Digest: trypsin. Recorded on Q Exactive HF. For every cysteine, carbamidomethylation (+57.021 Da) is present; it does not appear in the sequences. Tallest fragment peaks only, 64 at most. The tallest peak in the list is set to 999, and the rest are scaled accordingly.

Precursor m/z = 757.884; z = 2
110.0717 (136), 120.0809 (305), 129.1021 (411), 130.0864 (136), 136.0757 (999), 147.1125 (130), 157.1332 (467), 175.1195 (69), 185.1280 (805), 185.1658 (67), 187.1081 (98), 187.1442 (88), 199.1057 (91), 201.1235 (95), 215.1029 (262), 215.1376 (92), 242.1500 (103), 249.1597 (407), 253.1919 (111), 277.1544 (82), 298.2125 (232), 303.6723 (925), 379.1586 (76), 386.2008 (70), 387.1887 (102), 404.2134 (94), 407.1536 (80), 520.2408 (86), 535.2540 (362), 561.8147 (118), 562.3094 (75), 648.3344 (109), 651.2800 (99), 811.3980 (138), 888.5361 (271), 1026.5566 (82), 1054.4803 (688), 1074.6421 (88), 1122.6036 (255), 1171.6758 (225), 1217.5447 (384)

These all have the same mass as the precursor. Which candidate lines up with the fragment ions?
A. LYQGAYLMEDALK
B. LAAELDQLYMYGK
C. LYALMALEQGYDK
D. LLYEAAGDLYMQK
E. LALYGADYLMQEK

LALYGADYLMQEK, candidate E. Matches among the b and y ions: 2 for A, 2 for B, 3 for C, 1 for D and 9 for E.

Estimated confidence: very strong, 99%
Annotation: {"y1": 147.1125, "y3": 404.2134, "y4": 535.2540, "y5": 648.3344, "y6": 811.3980, "y9": 1054.4803, "y10": 1217.5447, "b2": 185.1280, "b3": 298.2125, "y1-H2O": 129.1021, "y1-NH3": 130.0864, "y3-H2O": 386.2008, "y3-NH3": 387.1887, "a2": 157.1332, "internal LY-CO": 249.1597, "internal LY": 277.1544, "internal YGAD": 407.1536, "imm(Y)": 136.0757}